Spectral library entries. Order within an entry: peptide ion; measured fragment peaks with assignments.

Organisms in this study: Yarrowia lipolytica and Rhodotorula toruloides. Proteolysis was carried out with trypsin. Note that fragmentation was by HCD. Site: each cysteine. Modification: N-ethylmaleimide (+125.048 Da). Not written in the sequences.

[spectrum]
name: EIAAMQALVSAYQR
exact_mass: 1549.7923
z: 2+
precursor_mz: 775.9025
[1308.673] 368 <y12>
[1237.637] 392 <y11>
[1166.599] 742 <y10>
[1149.572] 47 <y10-NH3>
[1035.811] 36
[1035.559] 1000 <y9>
[1019.078] 28
[1018.532] 99 <y9-NH3>
[1017.554] 50 <y9-H2O>
[927.496] 61 <b9>
[924.498] 29
[907.500] 945 <y8>
[907.289] 31
[889.478] 83
[836.463] 789 <y7>
[828.428] 81 <b8>
[810.421] 43 <b8-H2O>
[723.379] 730 <y6>
[715.346] 164 <b7>
[697.336] 177 <b7-H2O>
[685.369] 42
[644.308] 81 <b6>
[626.298] 53 <b6-H2O>
[624.311] 896 <y5>
[602.262] 31
[586.301] 51
[584.311] 32
[583.802] 29 <y10++>
[558.307] 29
[537.279] 202 <y4>
[531.224] 32
[516.249] 100 <b5>
[515.264] 43
[509.279] 54 <y9-H2O++>
[498.238] 96 <b5-H2O>
[488.256] 44 <a5>
[473.219] 46
[471.224] 35
[470.244] 31
[466.242] 150 <y3>
[440.251] 75
[423.224] 40
[403.165] 68
[402.180] 76 <internal AAMQ>
[385.208] 264 <b4>
[367.197] 278 <b4-H2O>
[357.213] 38 <a4>
[339.201] 48
[331.143] 74 <internal AMQ>
[314.171] 279 <b3>
[303.177] 75 <y2>
[296.160] 288 <b3-H2O>
[296.125] 28
[284.160] 30
[268.165] 54
[260.106] 104 <internal MQ>
[243.133] 166 <b2>
[225.123] 66 <b2-H2O>
[215.138] 375 <a2>
[197.128] 67
[178.318] 86
[175.119] 89 <y1>
[161.091] 36
[115.059] 33
Confidence: 99%

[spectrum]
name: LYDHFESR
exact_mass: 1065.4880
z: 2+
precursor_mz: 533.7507
[953.405] 345 <y7>
[919.515] 58
[851.447] 167
[850.445] 62
[833.441] 95
[805.349] 127 <b6>
[791.469] 49
[790.345] 1000 <y6>
[773.323] 48 <y6-NH3>
[772.473] 240
[771.472] 89
[722.410] 244
[721.409] 115
[678.377] 91
[677.369] 42
[676.308] 92 <b5>
[675.319] 765 <y5>
[673.404] 165
[672.399] 84
[648.315] 81 <a5>
[625.360] 39
[538.260] 686 <y4>
[529.228] 74
[524.744] 130 <precursor-H2O++>
[516.315] 38
[516.233] 60
[501.243] 105
[482.197] 38
[477.207] 769 <y7++>
[468.202] 126 <y7-H2O++>
[455.270] 146
[417.225] 118
[416.155] 72 <internal YDH>
[395.676] 671 <y6++>
[393.223] 128
[392.180] 56 <b3>
[391.192] 205 <y3>
[386.670] 147 <y6-H2O++>
[378.160] 43
[361.709] 86
[361.208] 36
[344.179] 51
[338.163] 684 <y5++>
[338.119] 39
[294.155] 294
[279.097] 50 <internal YD>
[277.154] 108 <b2>
[277.124] 50
[266.160] 43
[262.150] 461 <y2>
[258.144] 59
[253.091] 191 <internal DH>
[249.158] 605 <a2>
[225.097] 85 <internal DH-CO>
[215.138] 106
[187.143] 300
[178.322] 89
[175.118] 144 <y1>
[147.112] 72
[136.075] 474 <immonium Y>
[130.086] 40
[129.101] 84
[112.075] 42
[110.070] 182 <immonium H>
Confidence: 99%

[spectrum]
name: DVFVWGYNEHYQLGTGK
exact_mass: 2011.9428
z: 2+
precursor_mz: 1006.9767
[1652.773] 95
[1651.750] 171 <b13>
[1552.713] 693 <y13>
[1453.656] 86
[1382.625] 90
[1366.635] 812 <y12>
[1349.582] 79
[1348.649] 97
[1309.616] 201 <y11>
[1146.543] 251 <y10>
[1078.442] 117
[1032.505] 66 <y9>
[997.977] 147 <precursor-H2O++>
[903.467] 179 <y8>
[899.925] 220 <y15++>
[884.897] 294
[826.387] 187 <b13++>
[776.860] 522 <y13++>
[768.346] 79 <y13-NH3++>
[766.405] 183 <y7>
[704.343] 113 <b6>
[683.823] 143 <y12++>
[655.308] 99 <y11++>
[647.314] 76 <b5>
[603.343] 123 <y6>
[589.261] 69
[586.316] 72 <y6-NH3>
[475.285] 170 <y5>
[461.238] 402 <b4>
[433.239] 91 <a4>
[362.169] 1000 <b3>
[345.133] 54
[317.147] 152
[305.180] 102 <y3>
[219.148] 65
[215.101] 345 <b2>
[212.499] 57
[204.134] 121 <y2>
[192.602] 45
[187.107] 142 <a2>
[186.122] 54 <y2-H2O>
[178.313] 378
[169.134] 44
[159.091] 102 <immonium W>
[154.382] 42
[151.845] 51
[147.111] 50 <y1>
[122.605] 39
[120.080] 365 <immonium F>
Confidence: 99%

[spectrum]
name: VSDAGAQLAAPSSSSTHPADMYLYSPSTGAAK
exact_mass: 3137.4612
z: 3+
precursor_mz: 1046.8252
[1624.708] 27
[1608.685] 30
[1571.739] 267 <y15>
[1537.665] 30
[1474.683] 26 <y14>
[1403.632] 38 <y13>
[1383.650] 105 <y28++>
[1355.636] 35
[1355.152] 66 <y27++>
[1319.626] 141 <y26++>
[1311.112] 139 <y26-NH3++>
[1310.626] 47 <y26-H2O++>
[1288.616] 52 <y12>
[1255.595] 392 <y25++>
[1199.053] 709 <y24++>
[1190.051] 53 <y24-H2O++>
[1163.534] 592 <y23++>
[1163.240] 28
[1157.584] 35 <y11>
[1154.538] 37 <y23-H2O++>
[1128.016] 1000 <y22++>
[1119.008] 50 <y22-H2O++>
[1079.484] 41 <y21++>
[1035.975] 32 <y20++>
[1028.534] 102
[994.516] 38 <y10>
[992.455] 36 <y19++>
[884.448] 58 <b10>
[881.438] 67 <y9>
[854.894] 27 <y16++>
[826.370] 42
[813.407] 67 <b9>
[785.375] 30
[755.324] 32
[742.372] 92 <b8>
[724.353] 25 <b8-H2O>
[718.374] 136 <y8>
[714.350] 42
[684.295] 76
[643.305] 68
[631.339] 178 <y7>
[629.288] 88 <b7>
[601.297] 26 <a7>
[530.217] 35
[512.282] 30
[501.229] 78 <b6>
[483.218] 59 <b6-H2O>
[473.232] 32 <a6>
[441.243] 38
[430.191] 43 <b5>
[402.161] 69
[384.150] 49
[373.171] 38 <b4>
[346.208] 27 <y4>
[331.123] 31 <internal SDAG>
[328.160] 35 <internal AGAQ>
[315.130] 35 <internal DAGA>
[313.186] 33 <internal AQL>
[313.113] 29
[302.134] 64 <b3>
[284.123] 42 <b3-H2O>
[200.102] 37 <internal AQ>
[178.316] 40
[125.332] 29
Confidence: 99%

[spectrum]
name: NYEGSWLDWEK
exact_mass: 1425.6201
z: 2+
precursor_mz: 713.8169
[1322.564] 194
[1149.518] 1000 <y9>
[1131.515] 200 <y9-H2O>
[1020.476] 811 <y8>
[1002.488] 49
[984.479] 90
[963.454] 183 <y7>
[961.469] 56
[947.982] 53
[876.424] 199 <y6>
[704.816] 61 <precursor-H2O++>
[690.343] 164 <y5>
[661.775] 69
[656.992] 44
[656.796] 57 <y10++>
[656.660] 337
[656.328] 86
[641.284] 36
[577.262] 192 <y4>
[536.279] 50
[462.233] 184 <y3>
[444.224] 38 <y3-H2O>
[407.155] 233 <b3>
[362.132] 41
[293.110] 47 <internal YE>
[278.112] 345 <b2>
[276.154] 50 <y2>
[265.117] 66 <internal YE-CO>
[261.087] 99 <b2-NH3>
[258.145] 39 <y2-H2O>
[251.101] 37
[250.117] 831 <a2>
[244.165] 57
[242.079] 36
[233.091] 89
[226.118] 37
[183.982] 31
[178.324] 113
[159.090] 37 <immonium W>
[147.112] 83 <y1>
[146.060] 31
[143.117] 32
[136.074] 227 <immonium Y>
[126.002] 21
[121.102] 23
[120.080] 84
[110.071] 23
Confidence: 99%